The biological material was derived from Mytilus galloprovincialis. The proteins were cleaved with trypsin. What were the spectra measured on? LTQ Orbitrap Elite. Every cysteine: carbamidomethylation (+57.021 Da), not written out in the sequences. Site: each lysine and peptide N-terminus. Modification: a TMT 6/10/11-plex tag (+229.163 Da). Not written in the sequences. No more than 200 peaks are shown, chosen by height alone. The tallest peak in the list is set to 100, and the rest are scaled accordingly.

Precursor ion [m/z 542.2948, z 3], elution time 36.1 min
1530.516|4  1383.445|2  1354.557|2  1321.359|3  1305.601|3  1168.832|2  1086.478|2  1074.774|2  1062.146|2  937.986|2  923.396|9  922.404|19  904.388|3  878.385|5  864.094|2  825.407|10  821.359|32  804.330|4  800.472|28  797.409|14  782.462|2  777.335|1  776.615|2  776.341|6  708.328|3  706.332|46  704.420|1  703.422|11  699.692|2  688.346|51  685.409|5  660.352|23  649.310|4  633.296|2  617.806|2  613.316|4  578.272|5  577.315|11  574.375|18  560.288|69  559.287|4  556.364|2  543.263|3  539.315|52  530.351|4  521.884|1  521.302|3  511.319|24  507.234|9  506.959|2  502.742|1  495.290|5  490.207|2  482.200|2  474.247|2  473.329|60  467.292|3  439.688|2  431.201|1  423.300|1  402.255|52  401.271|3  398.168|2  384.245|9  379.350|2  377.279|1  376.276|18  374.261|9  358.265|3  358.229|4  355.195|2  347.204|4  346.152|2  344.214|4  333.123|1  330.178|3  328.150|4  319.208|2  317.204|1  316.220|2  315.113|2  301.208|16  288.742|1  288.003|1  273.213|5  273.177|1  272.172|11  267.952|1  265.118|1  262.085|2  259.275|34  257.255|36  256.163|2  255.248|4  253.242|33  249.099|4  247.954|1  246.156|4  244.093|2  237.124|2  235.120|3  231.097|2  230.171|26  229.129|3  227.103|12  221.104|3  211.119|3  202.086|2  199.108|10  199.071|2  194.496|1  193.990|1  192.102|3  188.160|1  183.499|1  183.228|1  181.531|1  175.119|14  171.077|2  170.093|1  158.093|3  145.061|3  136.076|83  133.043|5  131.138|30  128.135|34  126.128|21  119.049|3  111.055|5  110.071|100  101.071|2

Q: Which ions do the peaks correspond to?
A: y1 at 376.276 | y2 at 473.329 | y3 at 574.375 | y4 at 703.422 | y5 at 800.472 | b1 at 344.214 | b3 at 560.288 | b4 at 688.346 | b5 at 825.407 | y1-H2O at 358.265 | y3-H2O at 556.364 | y4-H2O at 685.409 | y5-H2O at 782.462 | a1 at 316.220 | a4 at 660.352 | a5 at 797.409 | internal-PET at 328.150 | internal-TDQH at 482.200 | Q immonium at 101.071 | H immonium at 110.071 | whole tag at 230.171 | reporter ion at 126.128 | reporter ion at 128.135 | reporter ion at 131.138 | y1 isotope at 377.279 | y4 isotope at 704.420

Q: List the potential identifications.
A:
- NTDQHPETPK	0.99

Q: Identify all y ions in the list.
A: y1, y2, y3, y4 and y5.

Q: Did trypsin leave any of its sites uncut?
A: The peptide contains none.

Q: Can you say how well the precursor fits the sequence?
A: Theoretical m/z = 542.2947, thus error = +0.2 ppm.